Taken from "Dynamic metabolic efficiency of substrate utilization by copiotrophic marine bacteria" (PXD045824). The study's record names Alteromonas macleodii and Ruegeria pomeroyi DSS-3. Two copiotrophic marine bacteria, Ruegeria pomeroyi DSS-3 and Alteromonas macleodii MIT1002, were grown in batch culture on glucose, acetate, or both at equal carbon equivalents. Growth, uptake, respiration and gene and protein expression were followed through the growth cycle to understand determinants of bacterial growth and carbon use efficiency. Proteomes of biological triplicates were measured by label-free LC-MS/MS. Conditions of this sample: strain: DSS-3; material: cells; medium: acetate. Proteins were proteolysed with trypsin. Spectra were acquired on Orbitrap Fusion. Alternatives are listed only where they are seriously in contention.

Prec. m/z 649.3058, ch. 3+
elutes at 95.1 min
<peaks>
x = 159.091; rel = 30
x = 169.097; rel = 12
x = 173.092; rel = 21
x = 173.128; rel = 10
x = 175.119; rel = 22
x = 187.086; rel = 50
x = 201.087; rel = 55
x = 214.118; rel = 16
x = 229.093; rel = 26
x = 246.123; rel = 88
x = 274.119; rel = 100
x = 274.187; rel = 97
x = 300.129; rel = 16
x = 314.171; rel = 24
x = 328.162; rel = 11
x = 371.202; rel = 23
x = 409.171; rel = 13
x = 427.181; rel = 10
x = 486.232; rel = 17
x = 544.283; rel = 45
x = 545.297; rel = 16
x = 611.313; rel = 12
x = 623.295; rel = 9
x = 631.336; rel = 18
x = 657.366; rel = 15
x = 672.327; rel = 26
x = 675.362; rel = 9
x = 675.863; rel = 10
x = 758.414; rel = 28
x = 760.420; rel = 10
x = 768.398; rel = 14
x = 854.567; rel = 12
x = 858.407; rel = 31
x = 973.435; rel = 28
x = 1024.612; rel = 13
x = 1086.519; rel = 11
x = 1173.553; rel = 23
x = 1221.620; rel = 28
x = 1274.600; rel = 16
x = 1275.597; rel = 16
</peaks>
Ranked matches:
- SWVNNATSLDWSVDHSK	firm
Calculated monoisotopic mass: 1944.8966 Da
Precursor mass error: -0.5 ppm
Bonds covered: 8 of 16
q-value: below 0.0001
Source protein: Aldehyde dehydrogenase family protein (SPO3368, Q5LN44)
Measured neutral mass: 1944.896 Da
Residues the ladder does not order: S1-W2, V3-T7, S12-V13, H15-K17
Ions assigned: Imm-W (159.09); a2 (246.12); b2 (274.12); internal NNA (300.13); internal VNN (328.16); y3 (371.20); y4 (486.23); y6 (672.33); y7 (858.41); y8 (973.44); y9 (1086.52); y10 (1173.55)
Likely also present: AELLGIKPENIHIEDVR (3+), giving y1 (175.12); b2 (201.09); y2 (274.19); b3 (314.17); y5 (631.34); y6 (768.40); y10 (1221.62)